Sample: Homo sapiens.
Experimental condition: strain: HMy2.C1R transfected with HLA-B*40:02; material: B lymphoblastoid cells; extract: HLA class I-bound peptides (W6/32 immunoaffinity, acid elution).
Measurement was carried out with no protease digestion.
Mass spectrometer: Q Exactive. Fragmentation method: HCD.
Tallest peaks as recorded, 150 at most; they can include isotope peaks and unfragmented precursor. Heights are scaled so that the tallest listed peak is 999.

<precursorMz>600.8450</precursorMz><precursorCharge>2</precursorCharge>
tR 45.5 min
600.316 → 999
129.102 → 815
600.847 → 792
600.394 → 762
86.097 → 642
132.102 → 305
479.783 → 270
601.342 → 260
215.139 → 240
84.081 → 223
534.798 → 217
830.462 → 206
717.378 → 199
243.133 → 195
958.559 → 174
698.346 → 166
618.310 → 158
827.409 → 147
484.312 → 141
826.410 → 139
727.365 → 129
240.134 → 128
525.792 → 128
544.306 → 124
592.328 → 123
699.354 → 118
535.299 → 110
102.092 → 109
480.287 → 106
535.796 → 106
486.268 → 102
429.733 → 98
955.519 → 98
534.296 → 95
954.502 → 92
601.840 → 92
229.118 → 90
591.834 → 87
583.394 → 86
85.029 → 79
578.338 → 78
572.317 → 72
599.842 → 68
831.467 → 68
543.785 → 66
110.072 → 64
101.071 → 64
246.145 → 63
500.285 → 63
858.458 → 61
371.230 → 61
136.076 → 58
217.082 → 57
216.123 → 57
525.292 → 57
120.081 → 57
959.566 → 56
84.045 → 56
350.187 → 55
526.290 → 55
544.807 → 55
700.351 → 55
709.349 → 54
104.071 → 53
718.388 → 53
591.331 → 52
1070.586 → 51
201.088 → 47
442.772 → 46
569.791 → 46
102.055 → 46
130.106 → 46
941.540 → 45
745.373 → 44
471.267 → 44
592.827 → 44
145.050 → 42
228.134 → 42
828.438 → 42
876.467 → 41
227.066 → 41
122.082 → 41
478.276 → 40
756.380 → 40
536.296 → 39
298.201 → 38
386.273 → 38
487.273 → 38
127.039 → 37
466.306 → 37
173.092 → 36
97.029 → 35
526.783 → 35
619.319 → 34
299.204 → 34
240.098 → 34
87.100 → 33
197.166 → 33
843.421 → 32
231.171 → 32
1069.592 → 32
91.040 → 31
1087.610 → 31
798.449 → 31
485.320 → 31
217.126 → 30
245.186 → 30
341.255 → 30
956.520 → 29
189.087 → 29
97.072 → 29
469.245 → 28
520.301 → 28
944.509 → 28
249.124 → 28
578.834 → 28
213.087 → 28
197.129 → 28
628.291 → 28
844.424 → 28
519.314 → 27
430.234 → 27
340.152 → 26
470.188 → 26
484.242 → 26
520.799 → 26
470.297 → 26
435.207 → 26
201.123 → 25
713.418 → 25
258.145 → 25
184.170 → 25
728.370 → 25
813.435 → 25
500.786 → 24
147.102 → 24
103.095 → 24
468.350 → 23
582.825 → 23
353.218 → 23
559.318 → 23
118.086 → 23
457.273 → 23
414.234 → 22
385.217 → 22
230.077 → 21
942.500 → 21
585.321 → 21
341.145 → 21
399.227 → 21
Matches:
  LEKLVKEDNL (0.99)
Mods: none | Molecular formula: C53H93N13O18 | Calculated monoisotopic mass: 1199.6762 Da | Precursor error: -0.6 ppm | Share of listed intensity explained: 38% | Bonds covered: 7 of 9 | From protein: 26S proteasome non-ATPase regulatory subunit 1 (PSMD1, Q99460) | Residues: 233-242 | Residues whose order the peaks leave open: K6-D8
Matched peaks: 132.102: y1 | 246.145: y2 | 618.310: y5 | 717.378: y6 | 830.462: y7 | 958.559: y8 | 479.783: y8^2 | 1087.610: y9 | 544.306: y9^2 | 243.133: b2 | 371.230: b3 | 484.312: b4 | 478.276: b8^2 | 1069.592: b9 | 228.134: y2-18 | 229.118: y2-17 | 350.187: y6-18^2 | 813.435: y7-17 | 941.540: y8-17 | 471.267: y8-17^2 | 353.218: b3-18 | 466.306: b4-18 | 526.783: b9-17^2 | 215.139: a2 | 592.328: precursor-17^2 | 600.847: precursor^2 | 341.255: int(KLV) | 470.297: int(EKLV) | 84.045: imm E-18 | 84.081: imm K-17 | 86.097: imm L/I | 102.055: imm E | 87.100: imm L/I 13C | 480.287: y8^2 13C | 485.320: b4 13C | 544.807: y9^2 13C | 592.827: precursor-17^2 13C | 619.319: y5 13C | 718.388: y6 13C | 831.467: y7 13C | 959.566: y8 13C